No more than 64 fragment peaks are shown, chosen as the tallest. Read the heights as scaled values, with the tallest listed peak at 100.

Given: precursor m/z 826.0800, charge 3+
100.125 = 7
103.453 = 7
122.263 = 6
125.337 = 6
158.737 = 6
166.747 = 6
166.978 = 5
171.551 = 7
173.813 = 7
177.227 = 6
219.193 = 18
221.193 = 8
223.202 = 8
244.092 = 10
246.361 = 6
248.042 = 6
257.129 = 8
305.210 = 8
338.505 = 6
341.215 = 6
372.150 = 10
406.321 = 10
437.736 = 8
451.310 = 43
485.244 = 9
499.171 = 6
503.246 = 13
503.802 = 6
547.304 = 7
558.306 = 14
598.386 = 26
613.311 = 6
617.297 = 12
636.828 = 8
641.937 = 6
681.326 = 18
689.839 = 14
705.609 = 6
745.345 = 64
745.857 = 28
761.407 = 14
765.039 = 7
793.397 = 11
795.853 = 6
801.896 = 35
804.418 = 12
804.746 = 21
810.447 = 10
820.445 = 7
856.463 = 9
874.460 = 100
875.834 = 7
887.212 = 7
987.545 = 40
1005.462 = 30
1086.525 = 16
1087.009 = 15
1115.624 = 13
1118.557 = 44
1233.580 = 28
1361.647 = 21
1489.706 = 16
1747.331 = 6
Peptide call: [Acetyl]-GDNK[iTRAQ8plex]DELDQQIEM[Oxidation]FK[iTRAQ8plex]
How sure: 90%
Lower-ranked matches: none close
PTMs: acetylation on the N-terminus, an iTRAQ 8-plex tag on K4, oxidation on M13 and an iTRAQ 8-plex tag on K15
Theoretical neutral mass: 2475.2413 Da
Precursor mass error: -9.3 ppm
Bonds covered: 9 of 14
From protein: eRF1/Pelota-like N-terminal domain-containing protein (PTTT1_LOCUS47943, A0A8J9X6M5)
Protein positions: 2-16
Protein's organism: Phaeodactylum tricornutum
Neutral mass: 2475.218 Da
Order not shown by the fragments: G1-K4, D5-E6, E12-M13
Annotation: DQ internal = 244.092, cleaved tag = 305.210, DQQ internal = 372.150, y4++ = 437.736, y1+ = 451.310, b6++ = 503.246, y6++ = 558.306, y2+ = 598.386, b8++ = 617.297, b9++ = 681.326, b10++ = 745.345, b4+ = 761.407, b11++ = 801.896, y4-H2O+ = 856.463, y4+ = 874.460, y5+ = 987.545, b6+ = 1005.462, b7+ = 1118.557, b8+ = 1233.580, b9+ = 1361.647, b10+ = 1489.706

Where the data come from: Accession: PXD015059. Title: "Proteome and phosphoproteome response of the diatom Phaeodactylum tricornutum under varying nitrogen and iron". The sample comes from Phaeodactylum tricornutum. Sample details: material: cells. Digestion: trypsin. Spectra from LTQ Orbitrap Velos.